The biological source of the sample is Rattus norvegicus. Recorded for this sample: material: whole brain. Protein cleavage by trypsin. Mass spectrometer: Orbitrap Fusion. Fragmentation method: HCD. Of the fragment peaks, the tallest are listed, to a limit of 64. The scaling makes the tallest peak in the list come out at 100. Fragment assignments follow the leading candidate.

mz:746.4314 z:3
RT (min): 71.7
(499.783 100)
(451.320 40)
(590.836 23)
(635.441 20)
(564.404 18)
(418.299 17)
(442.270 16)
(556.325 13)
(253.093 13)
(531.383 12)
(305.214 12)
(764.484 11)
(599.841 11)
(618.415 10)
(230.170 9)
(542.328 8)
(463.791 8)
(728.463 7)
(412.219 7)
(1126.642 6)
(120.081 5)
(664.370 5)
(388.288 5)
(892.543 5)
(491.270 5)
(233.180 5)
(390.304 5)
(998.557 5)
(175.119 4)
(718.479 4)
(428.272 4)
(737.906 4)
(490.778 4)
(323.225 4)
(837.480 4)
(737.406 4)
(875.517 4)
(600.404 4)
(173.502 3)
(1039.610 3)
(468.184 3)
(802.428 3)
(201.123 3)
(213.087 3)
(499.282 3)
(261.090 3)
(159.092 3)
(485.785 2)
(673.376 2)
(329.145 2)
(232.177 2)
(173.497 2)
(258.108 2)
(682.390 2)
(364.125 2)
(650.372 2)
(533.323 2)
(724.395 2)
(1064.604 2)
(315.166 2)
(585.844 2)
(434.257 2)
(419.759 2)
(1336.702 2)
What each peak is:
499.783 → b6 2+
451.320 → y1
590.836 → b8-H2O 2+
635.441 → y3
564.404 → y2
418.299 → b1
442.270 → b5 2+
556.325 → b7 2+
253.093 → internal HD
531.383 → b2
305.214 → intact tag
764.484 → y4
599.841 → b8 2+
618.415 → b3
728.463 → b4-H2O
1126.642 → y7
120.081 → F immonium
664.370 → b9-H2O 2+
892.543 → y5
491.270 → b6-NH3 2+
390.304 → a1
998.557 → b6
737.906 → b10 2+ M+1
490.778 → b6-H2O 2+
737.406 → b10 2+
875.517 → y5-NH3
600.404 → b3-H2O
1039.610 → y6
468.184 → internal SQHD
201.123 → internal LS
673.376 → b9 2+
329.145 → internal QEA
258.108 → internal QE
Candidates, best first:
  (tmtpro)-LLSQHDISFQEALK(tmtpro) 99%
Modifications: a TMTpro tag on the N-terminus and a TMTpro tag on K14 | Calculated monoisotopic mass: 2236.2713 Da | Mass error: +0.5 ppm | Intensity explained: 78% | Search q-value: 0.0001 | Species: Rattus norvegicus | Observed mass: 2236.272 Da | Order not shown by the fragments: Q4-H5